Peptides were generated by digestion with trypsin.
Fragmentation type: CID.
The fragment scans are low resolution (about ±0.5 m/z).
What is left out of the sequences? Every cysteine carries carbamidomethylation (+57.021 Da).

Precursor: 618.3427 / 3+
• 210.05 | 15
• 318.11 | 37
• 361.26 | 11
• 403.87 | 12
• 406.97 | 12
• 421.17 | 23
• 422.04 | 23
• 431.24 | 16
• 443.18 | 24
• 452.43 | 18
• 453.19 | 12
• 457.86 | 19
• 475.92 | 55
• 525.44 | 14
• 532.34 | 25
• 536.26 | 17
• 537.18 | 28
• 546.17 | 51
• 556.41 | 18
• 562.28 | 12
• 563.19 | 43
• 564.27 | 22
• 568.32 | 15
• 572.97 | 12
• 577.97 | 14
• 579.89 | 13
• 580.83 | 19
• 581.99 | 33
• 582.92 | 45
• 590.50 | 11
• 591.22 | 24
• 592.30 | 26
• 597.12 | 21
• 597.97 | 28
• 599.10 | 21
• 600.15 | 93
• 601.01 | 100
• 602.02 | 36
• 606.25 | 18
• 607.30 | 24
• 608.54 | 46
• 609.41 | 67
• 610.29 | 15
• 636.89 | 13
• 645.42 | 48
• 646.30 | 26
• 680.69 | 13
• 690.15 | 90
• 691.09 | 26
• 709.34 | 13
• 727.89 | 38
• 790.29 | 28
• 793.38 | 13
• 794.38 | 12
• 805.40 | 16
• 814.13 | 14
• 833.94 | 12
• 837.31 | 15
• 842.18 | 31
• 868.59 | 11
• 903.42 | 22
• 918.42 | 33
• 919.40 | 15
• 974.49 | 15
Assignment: VAAGTPLVQLLNLSDGER
Conf.: 0.99
Mods: none; Molecular formula: C80H137N23O27; Theoretical neutral mass: 1852.0054 Da; Share of listed intensity explained: 19%; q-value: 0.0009; Order taken from the database: V1-A2, A3-T5, P6-V8, N12-L13, S14-D15, G16-R18
Labelled peaks:
• 210.05 | 15 = none
• 318.11 | 37 = none
• 361.26 | 11 = y3
• 403.87 | 12 = none
• 406.97 | 12 = none
• 421.17 | 23 = none
• 422.04 | 23 = none
• 431.24 | 16 = none
• 443.18 | 24 = none
• 452.43 | 18 = none
• 453.19 | 12 = none
• 457.86 | 19 = none
• 475.92 | 55 = b10²⁺ or y4
• 525.44 | 14 = none
• 532.34 | 25 = b11²⁺
• 536.26 | 17 = none
• 537.18 | 28 = none
• 546.17 | 51 = none
• 556.41 | 18 = none
• 562.28 | 12 = none
• 563.19 | 43 = y5
• 564.27 | 22 = none
• 568.32 | 15 = none
• 572.97 | 12 = y10²⁺
• 577.97 | 14 = none
• 579.89 | 13 = none
• 580.83 | 19 = none
• 581.99 | 33 = none
• 582.92 | 45 = none
• 590.50 | 11 = none
• 591.22 | 24 = none
• 592.30 | 26 = b7-H2O
• 597.12 | 21 = none
• 597.97 | 28 = none
• 599.10 | 21 = none
• 600.15 | 93 = none
• 601.01 | 100 = none
• 602.02 | 36 = none
• 606.25 | 18 = none
• 607.30 | 24 = none
• 608.54 | 46 = none
• 609.41 | 67 = none
• 610.29 | 15 = none
• 636.89 | 13 = none
• 645.42 | 48 = none
• 646.30 | 26 = none
• 680.69 | 13 = none
• 690.15 | 90 = none
• 691.09 | 26 = none
• 709.34 | 13 = b8
• 727.89 | 38 = y13²⁺
• 790.29 | 28 = y7
• 793.38 | 13 = none
• 794.38 | 12 = none
• 805.40 | 16 = none
• 814.13 | 14 = none
• 833.94 | 12 = none
• 837.31 | 15 = b9
• 842.18 | 31 = y16²⁺
• 868.59 | 11 = none
• 903.42 | 22 = y8
• 918.42 | 33 = none
• 919.40 | 15 = none
• 974.49 | 15 = none